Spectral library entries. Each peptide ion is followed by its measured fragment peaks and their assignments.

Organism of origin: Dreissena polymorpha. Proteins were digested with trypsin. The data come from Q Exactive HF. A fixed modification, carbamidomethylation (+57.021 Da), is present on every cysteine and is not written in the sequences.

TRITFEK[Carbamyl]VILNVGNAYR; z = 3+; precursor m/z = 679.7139
{175.119, 21.7} (y1);{185.165, 7.7};{186.124, 6.2} (b3²⁺);{199.181, 9.5};{228.135, 13.0} (b4-NH3²⁺);
{321.156, 8.0} (y2-NH3);{338.183, 7.7} (y2);{451.741, 15.0} (b7-NH3²⁺);{460.254, 19.8} (b7²⁺);{472.289, 8.5} (b4);
{509.790, 6.2} (b8²⁺);{523.265, 11.8} (y4);{580.284, 84.6} (y5);{619.359, 13.2} (b5);{747.414, 7.7};
{748.398, 33.5} (b6);{765.426, 61.1};{776.367, 15.0} (y7-NH3);{793.395, 100.0} (y7);{804.366, 7.4};
{876.493, 13.7};{889.462, 11.2} (y8-NH3);{902.475, 23.4} (b7-NH3);{906.479, 81.8} (y8);{917.448, 9.6};
{919.500, 43.6} (b7);{947.567, 8.6};{973.547, 12.1};{975.565, 9.2};{990.578, 20.3} (a8);
{1001.545, 22.4} (b8-NH3);{1018.569, 47.8} (b8);{1019.567, 63.0} (y9);{1060.622, 6.5};{1088.648, 7.0};
{1103.653, 8.4} (a9);{1114.628, 9.8} (b9-NH3);{1118.642, 10.5} (y10);{1119.630, 6.5};{1131.649, 18.7} (b9)
Est. probability: 0.90